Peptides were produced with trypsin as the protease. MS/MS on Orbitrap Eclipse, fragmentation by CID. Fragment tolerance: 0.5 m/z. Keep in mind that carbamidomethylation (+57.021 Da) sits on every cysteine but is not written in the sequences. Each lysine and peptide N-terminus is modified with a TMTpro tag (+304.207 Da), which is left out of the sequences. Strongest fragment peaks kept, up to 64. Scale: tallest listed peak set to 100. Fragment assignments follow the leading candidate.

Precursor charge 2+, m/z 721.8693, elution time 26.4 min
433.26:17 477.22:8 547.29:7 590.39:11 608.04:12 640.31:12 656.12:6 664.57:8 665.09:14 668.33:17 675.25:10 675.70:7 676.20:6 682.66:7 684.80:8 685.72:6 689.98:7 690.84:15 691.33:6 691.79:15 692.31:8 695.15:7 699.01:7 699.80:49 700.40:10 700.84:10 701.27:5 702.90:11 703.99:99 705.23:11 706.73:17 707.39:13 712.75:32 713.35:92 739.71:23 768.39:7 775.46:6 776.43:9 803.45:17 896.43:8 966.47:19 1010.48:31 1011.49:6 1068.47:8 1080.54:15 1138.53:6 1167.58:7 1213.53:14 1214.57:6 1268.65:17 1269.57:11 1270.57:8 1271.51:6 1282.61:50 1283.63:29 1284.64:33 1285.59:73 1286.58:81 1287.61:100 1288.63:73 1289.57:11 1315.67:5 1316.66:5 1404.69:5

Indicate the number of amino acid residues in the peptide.
9 residues long.

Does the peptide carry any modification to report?
No modifications to list.

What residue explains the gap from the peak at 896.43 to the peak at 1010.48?
The interval measures 114.05 and matches asparagine (N), residue mass 114.04.

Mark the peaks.
- precursor-H2O++, 713.35
- y(8), 1010.48
- b(5), 966.47
- b(1), 433.26
- b(8), 1268.65
- b(4), 803.45
- b(6), 1080.54
- y(5), 640.31
- b(8) isotope, 1269.57
- b(3), 675.25
- y(7), 896.43
- y(4), 477.22
- b(2), 547.29
- y(6), 768.39
- b(7), 1167.58
- y(8) isotope, 1011.49
- a(4), 775.46

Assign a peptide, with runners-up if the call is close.
QNQQYNSTR (99%)

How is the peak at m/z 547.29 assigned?
m/z 547.29 is assigned as b(2), that is, the first 2 residues (QN), charge 1+.

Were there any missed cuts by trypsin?
Zero.